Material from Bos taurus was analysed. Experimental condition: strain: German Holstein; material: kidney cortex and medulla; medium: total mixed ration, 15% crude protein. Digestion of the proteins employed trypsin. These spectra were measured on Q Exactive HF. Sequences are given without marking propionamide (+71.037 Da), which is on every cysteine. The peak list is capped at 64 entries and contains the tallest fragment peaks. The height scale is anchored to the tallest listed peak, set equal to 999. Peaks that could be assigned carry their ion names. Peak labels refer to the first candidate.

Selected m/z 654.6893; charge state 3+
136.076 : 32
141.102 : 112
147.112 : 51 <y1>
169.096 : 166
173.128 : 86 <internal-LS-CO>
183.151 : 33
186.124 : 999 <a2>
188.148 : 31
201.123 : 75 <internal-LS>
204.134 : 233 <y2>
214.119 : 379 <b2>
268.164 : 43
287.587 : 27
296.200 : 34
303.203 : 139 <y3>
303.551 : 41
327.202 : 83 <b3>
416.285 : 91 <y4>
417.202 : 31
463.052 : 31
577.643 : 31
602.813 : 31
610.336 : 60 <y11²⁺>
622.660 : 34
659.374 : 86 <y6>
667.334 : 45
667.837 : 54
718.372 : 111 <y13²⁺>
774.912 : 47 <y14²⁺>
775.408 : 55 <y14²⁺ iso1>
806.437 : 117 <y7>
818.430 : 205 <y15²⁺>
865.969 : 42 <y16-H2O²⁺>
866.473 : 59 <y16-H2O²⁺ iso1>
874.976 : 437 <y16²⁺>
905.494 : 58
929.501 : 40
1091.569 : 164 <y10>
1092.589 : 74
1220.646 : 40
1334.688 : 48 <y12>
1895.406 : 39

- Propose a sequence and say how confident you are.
  NVLSLTDKGEVFNELVGK [firm]

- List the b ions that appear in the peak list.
  b2 and b3.